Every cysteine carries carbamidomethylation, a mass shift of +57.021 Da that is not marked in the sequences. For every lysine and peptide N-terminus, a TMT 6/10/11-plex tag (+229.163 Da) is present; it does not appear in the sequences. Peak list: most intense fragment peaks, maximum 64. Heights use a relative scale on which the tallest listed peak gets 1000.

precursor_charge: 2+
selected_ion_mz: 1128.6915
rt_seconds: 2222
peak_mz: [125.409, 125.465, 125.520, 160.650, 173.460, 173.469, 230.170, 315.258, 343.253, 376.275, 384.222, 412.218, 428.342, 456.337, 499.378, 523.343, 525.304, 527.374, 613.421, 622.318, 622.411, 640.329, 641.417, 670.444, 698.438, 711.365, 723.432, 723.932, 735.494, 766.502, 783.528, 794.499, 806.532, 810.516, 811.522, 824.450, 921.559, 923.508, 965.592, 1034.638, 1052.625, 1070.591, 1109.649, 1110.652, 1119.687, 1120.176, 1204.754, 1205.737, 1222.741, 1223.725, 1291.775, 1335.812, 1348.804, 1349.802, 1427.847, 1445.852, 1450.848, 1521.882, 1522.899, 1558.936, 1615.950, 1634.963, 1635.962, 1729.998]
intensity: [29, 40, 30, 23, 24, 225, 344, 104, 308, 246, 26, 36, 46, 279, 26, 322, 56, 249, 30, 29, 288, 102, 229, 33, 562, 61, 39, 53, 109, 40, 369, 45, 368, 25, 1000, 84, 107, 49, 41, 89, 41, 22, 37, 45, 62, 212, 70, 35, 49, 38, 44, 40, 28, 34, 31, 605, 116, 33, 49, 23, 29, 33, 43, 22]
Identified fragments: 230.17 tag ion | 315.26 a1 | 343.25 b1 | 376.28 y1 | 412.22 internal PGSGL | 428.34 a2 | 456.34 b2 | 499.38 a3 | 523.34 y2 | 525.30 internal PGSGLL | 527.37 b3 | 613.42 a4 | 622.41 y3 | 641.42 b4 | 670.44 a5 | 698.44 b5 | 723.43 y12 2+ | 723.93 y12 2+ isotope | 735.49 y4 | 783.53 a6 | 794.50 b6-NH3 | 806.53 y5 | 811.52 b6 | 921.56 y6 | 965.59 b8 | 1034.64 y7 | 1052.63 b9 | 1109.65 b10 | 1110.65 b10 isotope | 1119.69 prec-H2O 2+ | 1120.18 prec-NH3 2+ | 1204.75 y9 | 1222.74 b11 | 1291.78 y10 | 1335.81 b12 | 1348.80 y11 | 1349.80 y11 isotope | 1427.85 y12-H2O | 1445.85 y12 | 1450.85 b13 | 1521.88 b14 | 1558.94 y13 | 1615.95 y14 | 1634.96 b15 | 1635.96 b15 isotope | 1730.00 y15
Possible identities:
#1 LLANGLPGSGLLDAIVFK [99%]
Modifications: only the fixed ones
Formula: C100[13C]8H180N22[15N]2O27
Calculated monoisotopic mass: 2255.3659 Da
Explained intensity: 88%
Backbone bonds with an ion: 17 of 17
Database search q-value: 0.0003
From protein: AMP-dependent synthetase/ligase domain-containing protein (CTHT_0030170, G0S3P9)
Neutral mass: 2255.368 Da
Stretches of unproven order: none

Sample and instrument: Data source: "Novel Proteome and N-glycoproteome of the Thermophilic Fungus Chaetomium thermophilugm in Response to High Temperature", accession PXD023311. The analysed material came from Thermochaetoides thermophila. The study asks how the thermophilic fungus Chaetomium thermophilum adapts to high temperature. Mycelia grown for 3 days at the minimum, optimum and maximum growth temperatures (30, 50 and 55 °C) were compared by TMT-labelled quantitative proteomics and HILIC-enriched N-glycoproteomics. Conditions of this sample: strain: CGMCC 3.17990; material: mycelium; medium: CCM medium; time: 3 days growth; temperature: 30, 50 and 55 °C mixed in one TMT set; fraction: 13. Proteins were cut into peptides with trypsin. These are HCD spectra acquired on Q Exactive Plus.